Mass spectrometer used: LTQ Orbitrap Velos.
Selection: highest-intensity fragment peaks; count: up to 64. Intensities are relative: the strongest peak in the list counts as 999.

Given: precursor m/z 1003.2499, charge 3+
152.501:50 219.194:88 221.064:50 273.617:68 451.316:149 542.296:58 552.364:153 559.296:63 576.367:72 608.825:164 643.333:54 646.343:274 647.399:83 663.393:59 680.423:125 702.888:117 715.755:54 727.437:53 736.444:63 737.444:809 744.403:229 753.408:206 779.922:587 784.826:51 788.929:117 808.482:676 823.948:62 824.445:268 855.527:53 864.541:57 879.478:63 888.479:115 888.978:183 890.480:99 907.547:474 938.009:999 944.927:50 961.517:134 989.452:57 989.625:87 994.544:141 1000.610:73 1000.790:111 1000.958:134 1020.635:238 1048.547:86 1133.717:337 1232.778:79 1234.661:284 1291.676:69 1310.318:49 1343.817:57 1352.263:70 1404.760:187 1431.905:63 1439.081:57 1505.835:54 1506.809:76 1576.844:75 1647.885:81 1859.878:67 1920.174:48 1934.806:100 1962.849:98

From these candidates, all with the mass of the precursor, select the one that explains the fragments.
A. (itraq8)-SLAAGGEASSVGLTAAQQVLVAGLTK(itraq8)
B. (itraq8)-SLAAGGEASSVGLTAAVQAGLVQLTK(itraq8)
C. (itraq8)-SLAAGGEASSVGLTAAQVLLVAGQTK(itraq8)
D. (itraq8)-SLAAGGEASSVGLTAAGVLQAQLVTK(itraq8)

C, peptide (itraq8)-SLAAGGEASSVGLTAAQVLLVAGQTK(itraq8). Ion matches (b and y): 15 for A, 15 for B, 19 for C and 14 for D.

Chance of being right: 0.99
Annotated peaks: 451.316 -> y1; 552.364 -> y2; 680.423 -> y3; 737.444 -> y4; 808.482 -> y5; 907.547 -> y6; 1020.635 -> y7; 1133.717 -> y8; 1232.778 -> y9; 576.367 -> b3; 647.399 -> b4; 890.480 -> b7; 961.517 -> b8; 1048.547 -> b9; 1234.661 -> b11; 1291.676 -> b12; 1404.760 -> b13; 1576.844 -> b15; 1647.885 -> b16; 663.393 -> y3-NH3; 1343.817 -> y10-NH3